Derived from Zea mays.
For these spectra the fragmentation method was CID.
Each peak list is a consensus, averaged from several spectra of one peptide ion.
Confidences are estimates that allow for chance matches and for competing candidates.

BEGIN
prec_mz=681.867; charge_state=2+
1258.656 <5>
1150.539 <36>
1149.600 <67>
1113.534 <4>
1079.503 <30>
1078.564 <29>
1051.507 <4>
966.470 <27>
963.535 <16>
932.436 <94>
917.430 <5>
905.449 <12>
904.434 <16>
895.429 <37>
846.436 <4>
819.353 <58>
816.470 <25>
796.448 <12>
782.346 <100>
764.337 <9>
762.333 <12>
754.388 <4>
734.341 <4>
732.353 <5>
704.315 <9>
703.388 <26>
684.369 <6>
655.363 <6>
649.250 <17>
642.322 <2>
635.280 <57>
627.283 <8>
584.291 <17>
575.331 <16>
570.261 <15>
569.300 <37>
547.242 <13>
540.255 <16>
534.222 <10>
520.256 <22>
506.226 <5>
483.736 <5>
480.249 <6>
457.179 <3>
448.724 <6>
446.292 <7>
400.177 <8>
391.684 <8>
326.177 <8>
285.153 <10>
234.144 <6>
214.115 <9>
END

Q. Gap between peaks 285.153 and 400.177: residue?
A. Observed 115.024, residue mass 115.027, matched to aspartate (D).

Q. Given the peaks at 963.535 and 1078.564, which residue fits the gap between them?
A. The gap equals 115.029 and corresponds to aspartate (D), which has a residue mass of 115.027.

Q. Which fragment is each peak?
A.
* 234.144 = y2+ +SK
* 446.292 = y4+ +VL
* 575.331 = y5+ +E
* 703.388 = y6+ +Q
* 816.470 = y7+ +L
* 963.535 = y8+ +F
* 1078.564 = y9+ +D
* 1149.600 = y10+ +A
* 214.115 = b2+ +NV
* 285.153 = b3+ +A
* 400.177 = b4+ +D
* 547.242 = b5+ +F
* 917.430 = b8+ +LQE
* 642.322 = b6-H2O+

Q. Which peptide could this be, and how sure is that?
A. {"NVADFLQEVLSK": 0.99}

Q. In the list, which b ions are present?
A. b2, b3, b4, b5 and b8.

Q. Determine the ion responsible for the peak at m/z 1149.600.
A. At m/z 1149.600: y10+, corresponding to the last 10 residues (ADFLQEVLSK), charge 1+.

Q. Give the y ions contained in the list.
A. y2, y4, y5, y6, y7, y8, y9 and y10.